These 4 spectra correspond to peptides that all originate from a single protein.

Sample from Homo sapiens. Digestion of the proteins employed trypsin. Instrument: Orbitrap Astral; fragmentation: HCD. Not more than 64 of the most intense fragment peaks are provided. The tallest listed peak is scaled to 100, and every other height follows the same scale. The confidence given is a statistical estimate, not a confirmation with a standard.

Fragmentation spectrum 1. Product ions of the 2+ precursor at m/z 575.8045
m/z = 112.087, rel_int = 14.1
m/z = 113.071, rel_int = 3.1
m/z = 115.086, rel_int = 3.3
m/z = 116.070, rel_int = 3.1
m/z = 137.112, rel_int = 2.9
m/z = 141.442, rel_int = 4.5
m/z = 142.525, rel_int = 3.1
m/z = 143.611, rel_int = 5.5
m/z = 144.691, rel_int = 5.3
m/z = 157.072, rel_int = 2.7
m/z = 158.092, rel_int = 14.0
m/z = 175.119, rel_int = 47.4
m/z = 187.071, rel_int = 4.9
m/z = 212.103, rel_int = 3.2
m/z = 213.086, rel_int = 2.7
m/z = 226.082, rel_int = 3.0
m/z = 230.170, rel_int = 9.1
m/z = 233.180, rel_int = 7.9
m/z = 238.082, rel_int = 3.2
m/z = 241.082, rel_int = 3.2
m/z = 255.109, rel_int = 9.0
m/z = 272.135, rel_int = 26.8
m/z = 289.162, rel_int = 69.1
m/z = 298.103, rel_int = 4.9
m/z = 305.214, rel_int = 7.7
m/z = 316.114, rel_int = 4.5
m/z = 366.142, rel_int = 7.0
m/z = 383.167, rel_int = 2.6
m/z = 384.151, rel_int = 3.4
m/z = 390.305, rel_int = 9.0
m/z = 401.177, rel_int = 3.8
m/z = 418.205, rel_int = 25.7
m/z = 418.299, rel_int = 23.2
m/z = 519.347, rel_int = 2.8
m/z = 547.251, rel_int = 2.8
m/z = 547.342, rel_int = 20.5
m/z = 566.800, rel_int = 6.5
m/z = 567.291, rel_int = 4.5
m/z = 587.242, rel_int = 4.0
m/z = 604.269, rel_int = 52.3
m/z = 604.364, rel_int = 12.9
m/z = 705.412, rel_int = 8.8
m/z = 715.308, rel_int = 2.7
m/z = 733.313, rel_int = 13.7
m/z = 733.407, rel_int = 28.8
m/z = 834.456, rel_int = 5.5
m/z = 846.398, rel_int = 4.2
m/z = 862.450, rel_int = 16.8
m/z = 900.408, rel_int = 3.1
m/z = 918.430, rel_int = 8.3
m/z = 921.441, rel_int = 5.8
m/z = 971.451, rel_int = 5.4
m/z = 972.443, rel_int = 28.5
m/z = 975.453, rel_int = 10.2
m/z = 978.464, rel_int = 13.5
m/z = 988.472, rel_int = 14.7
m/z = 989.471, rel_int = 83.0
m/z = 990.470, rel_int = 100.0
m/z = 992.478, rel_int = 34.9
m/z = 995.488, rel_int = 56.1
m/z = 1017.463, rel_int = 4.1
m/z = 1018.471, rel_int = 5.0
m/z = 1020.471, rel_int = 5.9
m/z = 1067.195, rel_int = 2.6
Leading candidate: (tmtpro)-LEGEENR, 0.99
Peak labels:
175.119 y1
289.162 y2
418.205 y3
547.251 y4
604.269 y5
733.313 y6
418.299 b1
547.342 b2
604.364 b3
733.407 b4
862.450 b5
158.092 y1-17
272.135 y2-17
401.177 y3-17
587.242 y5-17
715.308 y6-18
390.305 a1
519.347 a2
705.412 a4
834.456 a5
566.800 precursor-18^2
567.291 precursor-17^2
187.071 internal EG
298.103 internal EGE-18
316.114 internal EGE
112.087 imm(R-17)
305.214 cleaved tag

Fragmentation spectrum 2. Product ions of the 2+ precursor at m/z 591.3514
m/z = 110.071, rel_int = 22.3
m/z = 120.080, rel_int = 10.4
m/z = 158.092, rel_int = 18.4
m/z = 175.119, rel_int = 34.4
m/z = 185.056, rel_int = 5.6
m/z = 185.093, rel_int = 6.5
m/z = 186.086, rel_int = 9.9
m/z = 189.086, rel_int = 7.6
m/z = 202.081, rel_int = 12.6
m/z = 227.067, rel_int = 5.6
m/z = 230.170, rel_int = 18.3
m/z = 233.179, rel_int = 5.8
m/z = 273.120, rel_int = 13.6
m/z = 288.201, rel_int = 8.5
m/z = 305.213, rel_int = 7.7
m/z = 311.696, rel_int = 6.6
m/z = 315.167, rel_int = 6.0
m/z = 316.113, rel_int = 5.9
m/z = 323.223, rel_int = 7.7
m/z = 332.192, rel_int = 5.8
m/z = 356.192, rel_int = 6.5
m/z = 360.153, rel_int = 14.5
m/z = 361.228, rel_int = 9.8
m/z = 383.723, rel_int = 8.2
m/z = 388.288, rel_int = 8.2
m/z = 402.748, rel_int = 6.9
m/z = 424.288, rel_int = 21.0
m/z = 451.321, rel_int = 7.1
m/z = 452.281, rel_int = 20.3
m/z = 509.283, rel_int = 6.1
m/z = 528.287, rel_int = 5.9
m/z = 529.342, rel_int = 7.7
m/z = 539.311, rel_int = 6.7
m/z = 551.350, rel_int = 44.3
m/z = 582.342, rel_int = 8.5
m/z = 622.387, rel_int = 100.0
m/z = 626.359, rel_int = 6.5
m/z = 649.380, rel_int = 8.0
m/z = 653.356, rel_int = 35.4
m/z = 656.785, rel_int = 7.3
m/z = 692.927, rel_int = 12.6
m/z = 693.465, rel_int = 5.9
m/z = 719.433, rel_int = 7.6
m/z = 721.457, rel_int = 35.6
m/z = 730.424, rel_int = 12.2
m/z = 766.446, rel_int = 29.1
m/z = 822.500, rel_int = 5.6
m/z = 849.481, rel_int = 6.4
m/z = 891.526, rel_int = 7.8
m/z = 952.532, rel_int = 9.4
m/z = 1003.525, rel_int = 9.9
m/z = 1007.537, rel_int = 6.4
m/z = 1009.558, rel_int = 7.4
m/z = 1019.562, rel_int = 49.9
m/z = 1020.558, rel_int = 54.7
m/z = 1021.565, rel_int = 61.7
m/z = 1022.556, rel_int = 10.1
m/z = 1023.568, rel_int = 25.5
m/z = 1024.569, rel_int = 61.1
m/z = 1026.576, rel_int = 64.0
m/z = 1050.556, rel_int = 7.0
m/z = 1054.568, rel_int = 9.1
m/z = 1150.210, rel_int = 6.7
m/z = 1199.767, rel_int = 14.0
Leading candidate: (tmtpro)-FSNLQIR, 0.99
Peak labels:
175.119 y1
288.201 y2
529.342 y4
730.424 y6
452.281 b1
539.311 b2
653.356 b3
766.446 b4
158.092 y1-17
626.359 y5-17
424.288 a1
582.342 precursor-18^2
315.167 internal SNL
356.192 internal NLQ
120.080 imm(F)
305.213 cleaved tag

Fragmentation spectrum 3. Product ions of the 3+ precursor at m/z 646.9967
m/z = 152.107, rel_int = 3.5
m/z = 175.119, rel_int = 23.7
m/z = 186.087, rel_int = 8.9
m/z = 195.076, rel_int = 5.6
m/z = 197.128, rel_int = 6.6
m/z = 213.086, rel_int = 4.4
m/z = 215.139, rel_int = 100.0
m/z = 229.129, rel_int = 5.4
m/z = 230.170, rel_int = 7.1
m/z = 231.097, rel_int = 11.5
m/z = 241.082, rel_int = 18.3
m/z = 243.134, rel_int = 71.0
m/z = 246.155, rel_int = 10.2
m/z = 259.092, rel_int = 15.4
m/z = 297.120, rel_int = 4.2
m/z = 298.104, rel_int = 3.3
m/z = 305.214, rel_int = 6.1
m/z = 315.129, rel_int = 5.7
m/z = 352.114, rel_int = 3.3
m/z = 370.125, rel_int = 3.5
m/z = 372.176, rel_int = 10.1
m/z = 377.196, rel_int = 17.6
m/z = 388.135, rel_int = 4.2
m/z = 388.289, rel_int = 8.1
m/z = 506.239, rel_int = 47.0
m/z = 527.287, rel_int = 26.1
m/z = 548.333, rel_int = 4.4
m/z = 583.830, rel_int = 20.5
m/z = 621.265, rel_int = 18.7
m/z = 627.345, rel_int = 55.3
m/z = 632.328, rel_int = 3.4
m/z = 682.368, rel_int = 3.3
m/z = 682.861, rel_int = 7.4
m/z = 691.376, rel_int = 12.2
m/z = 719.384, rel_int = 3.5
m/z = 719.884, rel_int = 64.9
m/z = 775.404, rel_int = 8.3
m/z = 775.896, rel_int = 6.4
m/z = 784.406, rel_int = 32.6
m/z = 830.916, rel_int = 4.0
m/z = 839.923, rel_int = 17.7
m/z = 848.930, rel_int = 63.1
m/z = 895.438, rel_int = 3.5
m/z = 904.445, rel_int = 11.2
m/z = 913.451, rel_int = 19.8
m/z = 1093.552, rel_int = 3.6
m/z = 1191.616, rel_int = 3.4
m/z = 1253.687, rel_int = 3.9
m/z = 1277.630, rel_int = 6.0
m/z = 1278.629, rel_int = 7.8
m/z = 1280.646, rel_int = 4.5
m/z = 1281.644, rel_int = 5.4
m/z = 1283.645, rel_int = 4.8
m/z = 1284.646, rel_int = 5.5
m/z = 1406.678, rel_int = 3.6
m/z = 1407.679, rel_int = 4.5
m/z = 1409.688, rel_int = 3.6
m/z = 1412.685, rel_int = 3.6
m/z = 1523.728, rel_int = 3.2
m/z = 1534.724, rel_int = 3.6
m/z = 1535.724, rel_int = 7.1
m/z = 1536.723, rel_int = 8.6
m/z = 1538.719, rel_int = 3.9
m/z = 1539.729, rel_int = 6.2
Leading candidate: LEEEGQSLK(tmtpro)DEMAR, 0.99
Peak labels:
175.119 y1
246.155 y2
377.196 y3
506.239 y4
621.265 y5
527.287 y6^2
583.830 y7^2
1253.687 y8
627.345 y8^2
691.376 y9^2
719.884 y10^2
784.406 y11^2
848.930 y12^2
913.451 y13^2
243.134 b2
372.176 b3
229.129 y2-17
682.368 y9-18^2
682.861 y9-17^2
775.404 y11-18^2
775.896 y11-17^2
839.923 y12-18^2
904.445 y13-18^2
215.139 a2
186.087 internal GQ
231.097 internal EE-28
241.082 internal EE-18
259.092 internal EE
297.120 internal EGQ-18
315.129 internal EGQ
370.125 internal EEE-18
388.135 internal EEE
548.333 internal K(tmtpro)D
305.214 cleaved tag

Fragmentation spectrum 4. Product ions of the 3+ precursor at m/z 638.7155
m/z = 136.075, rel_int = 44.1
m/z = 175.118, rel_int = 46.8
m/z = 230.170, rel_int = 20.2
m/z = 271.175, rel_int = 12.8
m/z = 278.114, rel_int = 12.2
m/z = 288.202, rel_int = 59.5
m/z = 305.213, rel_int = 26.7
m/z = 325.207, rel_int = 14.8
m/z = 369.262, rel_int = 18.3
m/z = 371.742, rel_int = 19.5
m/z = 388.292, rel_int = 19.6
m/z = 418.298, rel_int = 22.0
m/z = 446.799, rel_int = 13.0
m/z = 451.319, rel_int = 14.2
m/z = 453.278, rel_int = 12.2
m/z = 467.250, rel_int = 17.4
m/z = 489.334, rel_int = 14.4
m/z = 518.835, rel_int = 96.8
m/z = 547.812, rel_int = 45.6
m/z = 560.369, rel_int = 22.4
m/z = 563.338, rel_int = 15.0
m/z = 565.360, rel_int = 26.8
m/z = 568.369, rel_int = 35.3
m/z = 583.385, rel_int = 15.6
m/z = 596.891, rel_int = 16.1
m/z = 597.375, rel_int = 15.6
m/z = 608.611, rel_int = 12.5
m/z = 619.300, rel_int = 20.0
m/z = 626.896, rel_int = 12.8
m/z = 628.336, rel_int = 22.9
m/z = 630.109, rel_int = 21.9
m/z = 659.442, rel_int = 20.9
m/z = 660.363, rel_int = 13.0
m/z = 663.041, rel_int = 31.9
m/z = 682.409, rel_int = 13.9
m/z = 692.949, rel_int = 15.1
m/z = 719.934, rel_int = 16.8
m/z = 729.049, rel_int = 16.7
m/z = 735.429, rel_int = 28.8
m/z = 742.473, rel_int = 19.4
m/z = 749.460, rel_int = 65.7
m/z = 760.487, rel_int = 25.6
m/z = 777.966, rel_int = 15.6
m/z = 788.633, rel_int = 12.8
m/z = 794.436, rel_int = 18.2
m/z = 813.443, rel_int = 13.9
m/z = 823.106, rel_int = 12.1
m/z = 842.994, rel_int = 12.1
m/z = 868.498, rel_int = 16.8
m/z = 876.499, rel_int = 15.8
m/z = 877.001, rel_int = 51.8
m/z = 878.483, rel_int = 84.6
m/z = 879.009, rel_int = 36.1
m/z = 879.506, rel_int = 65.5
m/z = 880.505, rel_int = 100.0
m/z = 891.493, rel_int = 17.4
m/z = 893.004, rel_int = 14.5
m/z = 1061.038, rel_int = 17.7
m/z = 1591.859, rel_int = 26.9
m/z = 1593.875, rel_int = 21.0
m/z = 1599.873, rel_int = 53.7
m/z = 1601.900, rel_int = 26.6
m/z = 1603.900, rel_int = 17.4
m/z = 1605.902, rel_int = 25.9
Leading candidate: (tmtpro)-K(tmtpro)LADVYQAELR, 0.99
Peak labels:
175.118 y1
288.202 y2
369.262 b1^2
518.835 b4^2
568.369 b5^2
271.175 y2-17
136.075 imm(Y)
305.213 cleaved tag

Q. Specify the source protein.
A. Glial fibrillary acidic protein (GFAP, P14136).

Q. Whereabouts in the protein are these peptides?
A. KLADVYQAELR (111-121), LEEEGQSLKDEMAR (331-344), LEGEENR (370-376), FSNLQIR (384-390).

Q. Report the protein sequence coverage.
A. 9% (39 of 432 residues).